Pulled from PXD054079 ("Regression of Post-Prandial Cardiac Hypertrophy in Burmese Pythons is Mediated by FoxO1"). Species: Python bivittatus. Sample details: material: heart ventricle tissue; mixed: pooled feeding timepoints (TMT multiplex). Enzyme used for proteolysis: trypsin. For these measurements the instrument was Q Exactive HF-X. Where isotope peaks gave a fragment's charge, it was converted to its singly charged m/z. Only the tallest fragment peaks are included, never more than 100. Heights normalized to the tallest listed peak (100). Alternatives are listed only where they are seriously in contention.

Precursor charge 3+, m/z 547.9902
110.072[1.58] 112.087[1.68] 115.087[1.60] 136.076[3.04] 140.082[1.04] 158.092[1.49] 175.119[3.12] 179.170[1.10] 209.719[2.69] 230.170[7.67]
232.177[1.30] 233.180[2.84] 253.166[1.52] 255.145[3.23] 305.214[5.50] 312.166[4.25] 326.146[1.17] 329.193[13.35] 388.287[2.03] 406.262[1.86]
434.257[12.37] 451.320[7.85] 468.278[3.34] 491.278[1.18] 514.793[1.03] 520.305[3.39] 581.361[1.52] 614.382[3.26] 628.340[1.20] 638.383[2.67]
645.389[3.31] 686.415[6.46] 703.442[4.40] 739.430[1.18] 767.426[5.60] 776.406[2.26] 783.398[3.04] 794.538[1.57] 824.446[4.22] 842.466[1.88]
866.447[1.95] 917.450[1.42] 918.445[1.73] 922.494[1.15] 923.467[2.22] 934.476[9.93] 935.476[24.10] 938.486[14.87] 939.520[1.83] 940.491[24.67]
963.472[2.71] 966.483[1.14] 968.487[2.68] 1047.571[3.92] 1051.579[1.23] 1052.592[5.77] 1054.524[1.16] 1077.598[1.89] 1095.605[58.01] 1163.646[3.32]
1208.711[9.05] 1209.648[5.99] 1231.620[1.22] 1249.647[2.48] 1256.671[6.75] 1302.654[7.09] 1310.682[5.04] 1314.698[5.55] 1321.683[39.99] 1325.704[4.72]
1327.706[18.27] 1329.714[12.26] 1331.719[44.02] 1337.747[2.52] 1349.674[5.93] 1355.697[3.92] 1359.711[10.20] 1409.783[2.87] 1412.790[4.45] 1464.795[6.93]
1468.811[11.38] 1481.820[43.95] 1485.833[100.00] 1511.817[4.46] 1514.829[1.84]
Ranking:
* [TMTpro]-EIRPGGNYK[TMTpro] (confidence 0.99)
PTMs: a TMTpro tag on the N-terminus and a TMTpro tag on K9 | Calculated monoisotopic mass: 1640.9495 Da | Error: -0.5 ppm | Bond coverage: 5 of 8 | Protein match: Titin (TTN, A0A9F5I8Y1) | Protein positions: 6802-6810 | Protein's organism: Python bivittatus | Observed mass: 1640.949 Da
What each peak is:
  112.087 immonium R-NH3
  136.076 immonium Y
  305.214 whole tag
  406.262 a1
  434.257 b1
  451.320 y1
  514.793 b7(2+)
  614.382 y2
  686.415 b3-NH3
  703.442 b3
  842.466 y5
  922.494 y6-NH3
  939.520 y6
  1208.711 y8